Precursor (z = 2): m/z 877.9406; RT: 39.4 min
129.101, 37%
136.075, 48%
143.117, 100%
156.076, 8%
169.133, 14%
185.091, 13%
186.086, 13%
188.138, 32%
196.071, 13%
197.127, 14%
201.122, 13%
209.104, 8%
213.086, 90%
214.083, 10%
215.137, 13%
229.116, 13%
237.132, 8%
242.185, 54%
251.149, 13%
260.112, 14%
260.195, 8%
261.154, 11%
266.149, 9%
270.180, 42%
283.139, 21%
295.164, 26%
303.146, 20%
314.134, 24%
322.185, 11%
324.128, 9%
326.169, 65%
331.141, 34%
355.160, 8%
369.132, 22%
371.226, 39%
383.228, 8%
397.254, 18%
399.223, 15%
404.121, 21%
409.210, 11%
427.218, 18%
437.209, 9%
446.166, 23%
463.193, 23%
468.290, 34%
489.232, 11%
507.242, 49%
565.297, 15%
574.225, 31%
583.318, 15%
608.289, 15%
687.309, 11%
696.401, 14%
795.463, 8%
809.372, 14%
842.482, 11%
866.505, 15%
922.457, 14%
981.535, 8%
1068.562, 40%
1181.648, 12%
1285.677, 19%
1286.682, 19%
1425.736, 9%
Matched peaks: y1-18 = 129.101 | a1 = 143.117 | y2-18 = 242.185 | y2 = 260.195 | a2 = 303.146 | internal AHL = 322.185 | internal DAH = 324.128 | b2 = 331.141 | y3 = 397.254 | internal DAVL = 399.223 | internal C[Carbamidomethyl]DQ = 404.121 | internal LDAH = 437.209 | b3 = 446.166 | y4 = 468.290 | b4 = 574.225 | y5 = 583.318 | b5 = 687.309 | y6 = 696.401 | y7 = 795.463 | y8 = 866.505 | y9 = 981.535 | y10 = 1068.562 | y11 = 1181.648
Peptide: [Carbamidomethyl]-IC[Carbamidomethyl]DQISDAVLDAHLK
Confidence: high, 90%
Other possibilities: none found
Molecular formula: C74H123N21O26S; Calculated mass: 1753.8669 Da; Error: -0.1 ppm; Intensity explained: 39%; Observed mass: 1753.867 Da; Residues whose order the peaks leave open: I1-C2, L14-K15

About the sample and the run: Digestion protease: trypsin. Fragmentation = HCD.